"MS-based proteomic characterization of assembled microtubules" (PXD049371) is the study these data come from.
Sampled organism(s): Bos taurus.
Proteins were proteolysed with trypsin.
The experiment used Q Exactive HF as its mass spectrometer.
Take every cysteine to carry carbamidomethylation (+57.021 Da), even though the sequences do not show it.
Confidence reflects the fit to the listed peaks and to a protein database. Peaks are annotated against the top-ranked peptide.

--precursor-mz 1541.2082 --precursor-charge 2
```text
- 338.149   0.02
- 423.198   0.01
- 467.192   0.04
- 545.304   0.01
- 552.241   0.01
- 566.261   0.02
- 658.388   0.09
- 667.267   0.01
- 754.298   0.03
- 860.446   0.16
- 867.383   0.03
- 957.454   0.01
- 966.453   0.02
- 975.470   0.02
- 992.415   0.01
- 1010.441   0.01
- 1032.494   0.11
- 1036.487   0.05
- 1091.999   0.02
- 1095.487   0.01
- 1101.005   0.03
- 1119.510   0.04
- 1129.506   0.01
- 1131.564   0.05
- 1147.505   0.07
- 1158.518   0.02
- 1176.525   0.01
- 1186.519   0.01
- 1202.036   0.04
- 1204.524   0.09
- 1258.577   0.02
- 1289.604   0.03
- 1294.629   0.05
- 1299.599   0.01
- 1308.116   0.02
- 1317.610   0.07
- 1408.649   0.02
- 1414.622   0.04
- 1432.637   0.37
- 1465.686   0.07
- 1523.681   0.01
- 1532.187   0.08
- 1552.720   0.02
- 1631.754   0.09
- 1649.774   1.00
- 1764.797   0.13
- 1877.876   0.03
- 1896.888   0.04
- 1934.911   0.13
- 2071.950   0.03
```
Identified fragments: 1649.774 (y15+), 1432.637 (b12+), 860.446 (y7+), 1764.797 (y16+), 1934.911 (y18+), 1032.494 (y9+), 658.388 (y5+), 1204.524 (b10+), 1631.754 (y15-H2O+), 1532.187 (prec-H2O++), 1317.610 (b11+), 1147.505 (b9+), 1465.686 (y13+), 1294.629 (y11+), 1036.487 (y19++), 1131.564 (y10+), 1202.036 (y22++), 1414.622 (b12-H2O+), 467.192 (b3+), 1119.510 (a9+), 1877.876 (y17+), 2071.950 (y19+), 1101.005 (y20++), 1258.577 (y23++), 1552.720 (y14+), 1308.116 (y24++), 566.261 (b4+), 975.470 (y8+), 1091.999 (y20-H2O++), 1158.518 (y21++), 338.149 (b2+), 1176.525 (a10+), 1186.519 (b10-H2O+), 1299.599 (b11-H2O+), 1010.441 (b8+), 423.198 (internal HGID), 545.304 (y4+), 957.454 (y8-H2O+)
Candidates, best first: {"FW[+3.9949]EVISDEHGIDPSGNYVGDSDLQLER": 0.90}
PTMs: oxidation to kynurenine on W2
Calculated monoisotopic mass: 3080.3999 Da
Error: +0.6 ppm
Matched intensity: 93%
Cleavages seen: 20 of 26
Protein match: Tubulin beta-3 chain (TUBB3, Q2T9S0)
Protein's organism: Bos taurus